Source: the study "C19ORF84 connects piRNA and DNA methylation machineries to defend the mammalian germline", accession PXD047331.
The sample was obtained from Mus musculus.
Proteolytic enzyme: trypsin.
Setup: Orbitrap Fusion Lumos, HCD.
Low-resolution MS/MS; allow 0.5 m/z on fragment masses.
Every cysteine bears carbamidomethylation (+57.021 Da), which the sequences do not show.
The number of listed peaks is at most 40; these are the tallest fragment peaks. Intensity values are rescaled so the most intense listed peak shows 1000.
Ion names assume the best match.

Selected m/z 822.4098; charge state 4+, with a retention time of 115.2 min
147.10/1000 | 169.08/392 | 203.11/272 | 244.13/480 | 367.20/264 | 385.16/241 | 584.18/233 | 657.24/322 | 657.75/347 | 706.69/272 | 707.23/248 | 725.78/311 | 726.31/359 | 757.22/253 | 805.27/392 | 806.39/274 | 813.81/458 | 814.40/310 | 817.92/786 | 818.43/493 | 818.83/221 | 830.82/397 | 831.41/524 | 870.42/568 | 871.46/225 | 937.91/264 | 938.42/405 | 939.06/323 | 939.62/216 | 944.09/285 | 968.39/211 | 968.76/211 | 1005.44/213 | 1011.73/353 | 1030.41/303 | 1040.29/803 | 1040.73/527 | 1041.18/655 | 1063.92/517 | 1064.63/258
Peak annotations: 147.10 (y1 +K), 244.13 (y2 +P), 870.42 (y8), 1030.41 (y9 +C), 584.18 (y10 2+ +H), 831.41 (y15 2+), 937.91 (y17 2+ +TL), 968.39 (y27 3+), 1040.29 (y29 3+ +SE), 1063.92 (y30 3+ +A), 169.08 (b2 +PA), 385.16 (b4 +SE), 657.75 (b13 2+), 706.69 (b14 2+ +V), 757.22 (b15 2+ +T), 813.81 (b16 2+ +L), 944.09 (b27 3+), 367.20 (b4-H2O), 1005.44 (y28-H2O 3+ or y28-NH3 3+), 817.92 (precursor-H2O 4+), 871.46 (y8 isotope)
Top hit: PASESCLSGSAEHVTLPLPSVHCPISDLTPK 99%
Molecular formula: C141H228N38O48S2 | Monoisotopic mass: 3285.6010 Da | Mass error: +2.8 ppm | Matched intensity: 57% | Bonds covered: 13 of 30 | From protein: Ubiquitin carboxyl-terminal hydrolase 28 (Usp28, Q5I043) | Protein positions: 457-487